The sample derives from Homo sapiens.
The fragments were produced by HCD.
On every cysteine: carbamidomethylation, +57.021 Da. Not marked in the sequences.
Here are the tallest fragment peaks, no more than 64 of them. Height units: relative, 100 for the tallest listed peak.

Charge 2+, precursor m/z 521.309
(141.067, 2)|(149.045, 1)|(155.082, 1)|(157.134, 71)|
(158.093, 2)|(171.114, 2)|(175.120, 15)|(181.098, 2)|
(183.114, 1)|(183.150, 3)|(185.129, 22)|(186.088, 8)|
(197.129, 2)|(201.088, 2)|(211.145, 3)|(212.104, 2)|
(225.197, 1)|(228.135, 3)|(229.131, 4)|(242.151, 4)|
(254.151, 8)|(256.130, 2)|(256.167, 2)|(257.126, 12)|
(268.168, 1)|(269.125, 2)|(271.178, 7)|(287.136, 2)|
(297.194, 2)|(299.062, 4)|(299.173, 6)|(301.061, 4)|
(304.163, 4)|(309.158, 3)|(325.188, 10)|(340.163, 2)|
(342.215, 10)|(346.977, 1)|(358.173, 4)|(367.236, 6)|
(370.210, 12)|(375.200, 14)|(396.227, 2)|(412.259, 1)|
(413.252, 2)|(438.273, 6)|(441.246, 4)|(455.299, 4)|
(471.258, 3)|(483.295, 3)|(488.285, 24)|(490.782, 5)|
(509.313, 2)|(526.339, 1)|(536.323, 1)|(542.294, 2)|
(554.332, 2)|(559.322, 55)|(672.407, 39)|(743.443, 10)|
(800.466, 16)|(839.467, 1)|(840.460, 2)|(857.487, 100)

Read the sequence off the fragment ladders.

The precursor is at m/z 521.309, its charge is 2+, and its neutral mass is 1040.603 Da.

The y ladder begins at 19.018 (water plus a proton) and is read from the C-terminus:
y1 175.120: +156.102 = R
y2 304.163: +129.043 = E
y3 375.200: +71.037 = A
y4 488.285: +113.085 = L/I
y5 559.322: +71.037 = A
y6 672.407: +113.085 = L/I
y7 743.443: +71.036 = A
y8 800.466: +57.023 = G
y9 857.487: +57.021 = G
Beyond the last y ion, up to the whole peptide (MH+): 184.12 = tentatively A + L/I, order unknown

b series, read from the N-terminus, starting from a proton (1.007):
b2 185.129: +184.122 = tentatively A + L/I, order unknown
b3 242.151: +57.022 = G
b4 299.173: +57.022 = G
b5 370.210: +71.037 = A
b6 483.295: +113.085 = L/I
b7 554.332: +71.037 = A

Result: <184.122>GGALALAER, incomplete where a mass is shown. I and L are not distinguished.

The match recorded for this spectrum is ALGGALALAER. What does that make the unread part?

Gap 184.122 -> AL (184.121)
Total: 1040.598 Da calculated, 1040.603 Da from the precursor.

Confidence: very strong, 99%
What each peak is: y1+ at 175.12, y2+ at 304.16, y3+ at 375.20, y4+ at 488.29, y5+ at 559.32, y6+ at 672.41, y7+ at 743.44, y8+ at 800.47, y9+ at 857.49, b2+ at 185.13, b3+ at 242.15, b4+ at 299.17, b5+ at 370.21, b6+ at 483.30, b7+ at 554.33, y1-NH3+ at 158.09, y2-NH3+ at 287.14, y3-NH3+ at 358.17, y4-NH3+ at 471.26, y5-NH3+ at 542.29, y9-NH3+ at 840.46, b7-H2O+ at 536.32, a2+ at 157.13, a4+ at 271.18, a5+ at 342.22, a6+ at 455.30, a7+ at 526.34, int(LG) at 171.11, int(GGA) at 186.09, int(AE) at 201.09, int(LGG) at 228.14, int(ALA) at 256.17